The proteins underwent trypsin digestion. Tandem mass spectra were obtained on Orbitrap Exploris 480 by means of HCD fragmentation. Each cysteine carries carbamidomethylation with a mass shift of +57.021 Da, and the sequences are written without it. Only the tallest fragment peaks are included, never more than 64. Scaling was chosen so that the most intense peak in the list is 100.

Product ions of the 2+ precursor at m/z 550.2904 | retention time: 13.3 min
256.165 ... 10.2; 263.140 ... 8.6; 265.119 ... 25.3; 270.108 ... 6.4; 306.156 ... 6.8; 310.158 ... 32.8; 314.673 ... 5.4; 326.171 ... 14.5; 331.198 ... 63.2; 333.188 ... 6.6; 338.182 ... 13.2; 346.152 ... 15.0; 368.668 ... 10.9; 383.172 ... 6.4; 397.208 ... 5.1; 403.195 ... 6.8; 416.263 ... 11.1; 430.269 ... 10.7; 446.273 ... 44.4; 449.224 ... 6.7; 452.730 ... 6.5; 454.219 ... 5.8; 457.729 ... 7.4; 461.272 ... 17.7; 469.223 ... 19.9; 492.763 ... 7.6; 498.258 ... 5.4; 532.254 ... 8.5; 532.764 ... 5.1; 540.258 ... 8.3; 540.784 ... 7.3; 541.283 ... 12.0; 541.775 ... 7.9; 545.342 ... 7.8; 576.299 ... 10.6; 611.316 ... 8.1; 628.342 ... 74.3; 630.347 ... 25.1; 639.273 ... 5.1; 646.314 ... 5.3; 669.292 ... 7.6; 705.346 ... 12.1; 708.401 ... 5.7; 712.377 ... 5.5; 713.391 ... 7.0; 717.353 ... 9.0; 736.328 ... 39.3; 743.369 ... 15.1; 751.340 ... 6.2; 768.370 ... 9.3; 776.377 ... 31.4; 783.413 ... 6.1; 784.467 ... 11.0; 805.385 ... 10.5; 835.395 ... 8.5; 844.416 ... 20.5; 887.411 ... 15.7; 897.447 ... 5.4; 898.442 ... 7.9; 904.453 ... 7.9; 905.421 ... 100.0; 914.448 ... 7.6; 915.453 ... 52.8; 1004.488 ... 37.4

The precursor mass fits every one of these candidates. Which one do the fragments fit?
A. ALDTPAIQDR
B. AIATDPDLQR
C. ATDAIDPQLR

B (AIATDPDLQR). The counts of b and y ions that match are 2 for A, 7 for B and 3 for C.

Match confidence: almost certain, 99%
Annotated peaks:
416.263 y3
628.342 y5
314.673 y5++
743.369 y6
844.416 y7
915.453 y8
256.165 b3
611.316 y5-NH3
897.447 y8-H2O
449.224 y8-H2O++
541.283 p-H2O++
541.775 p-NH3++
326.171 int(PDL)